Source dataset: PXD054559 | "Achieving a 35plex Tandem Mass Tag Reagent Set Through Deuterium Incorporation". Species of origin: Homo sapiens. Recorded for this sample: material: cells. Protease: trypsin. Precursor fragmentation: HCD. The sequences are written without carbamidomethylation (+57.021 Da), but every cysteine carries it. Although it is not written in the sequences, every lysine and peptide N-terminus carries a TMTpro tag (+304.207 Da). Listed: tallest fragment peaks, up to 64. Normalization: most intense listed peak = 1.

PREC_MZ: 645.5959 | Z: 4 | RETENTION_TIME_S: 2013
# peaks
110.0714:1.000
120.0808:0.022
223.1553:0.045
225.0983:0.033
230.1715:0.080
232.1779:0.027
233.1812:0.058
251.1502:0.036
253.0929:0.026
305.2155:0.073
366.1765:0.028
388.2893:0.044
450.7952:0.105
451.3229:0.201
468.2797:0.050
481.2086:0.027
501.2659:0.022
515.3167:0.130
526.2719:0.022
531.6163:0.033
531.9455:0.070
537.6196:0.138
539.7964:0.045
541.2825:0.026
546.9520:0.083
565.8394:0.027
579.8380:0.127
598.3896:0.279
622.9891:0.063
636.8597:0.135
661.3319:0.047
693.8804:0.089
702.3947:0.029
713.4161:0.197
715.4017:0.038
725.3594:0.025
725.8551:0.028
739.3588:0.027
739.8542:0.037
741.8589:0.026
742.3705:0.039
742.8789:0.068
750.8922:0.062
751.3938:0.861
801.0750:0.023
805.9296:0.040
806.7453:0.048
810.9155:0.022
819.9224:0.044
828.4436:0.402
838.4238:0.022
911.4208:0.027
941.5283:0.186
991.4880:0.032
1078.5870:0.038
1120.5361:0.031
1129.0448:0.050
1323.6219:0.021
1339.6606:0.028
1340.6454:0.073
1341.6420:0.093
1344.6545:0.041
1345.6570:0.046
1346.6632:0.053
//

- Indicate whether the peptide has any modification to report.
  No, none.

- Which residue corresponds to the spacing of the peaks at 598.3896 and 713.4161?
  Gap 115.0265: aspartate (D), residue mass 115.0269.

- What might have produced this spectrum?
  YKEENNDHLDDFK [0.99]

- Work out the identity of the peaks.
  451.3229 y1 | 598.3896 y2 | 713.4161 y3 | 828.4436 y4 | 941.5283 y5 | 1078.5870 y6 | 539.7964 y6^2 | 468.2797 b1 | 450.7952 b2^2 | 515.3167 b3^2 | 579.8380 b4^2 | 636.8597 b5^2 | 693.8804 b6^2 | 751.3938 b7^2 | 819.9224 b8^2 | 546.9520 b8^3 | 622.9891 b10^3 | 991.4880 b11^2 | 661.3319 b11^3 | 742.8789 b7-NH3^2 | 810.9155 b8-H2O^2 | 223.1553 internal HL-CO | 225.0983 internal DH-CO | 251.1502 internal HL | 253.0929 internal DH | 366.1765 internal DHL | 481.2086 internal DHLD | 110.0714 imm(H) | 120.0808 imm(F) | 305.2155 cleaved tag

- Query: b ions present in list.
  b1, b2, b3, b4, b5, b6, b7, b8, b10 and b11.

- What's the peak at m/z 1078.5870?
  The ion observed at m/z 1078.5870 is y6. It represents the last 6 residues (HLDDFK), charge 1+.

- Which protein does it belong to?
  Ubiquitin carboxyl-terminal hydrolase 8 (USP8, P40818), residues 893 to 905.

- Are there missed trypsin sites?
  The sequence shows 1: after K2.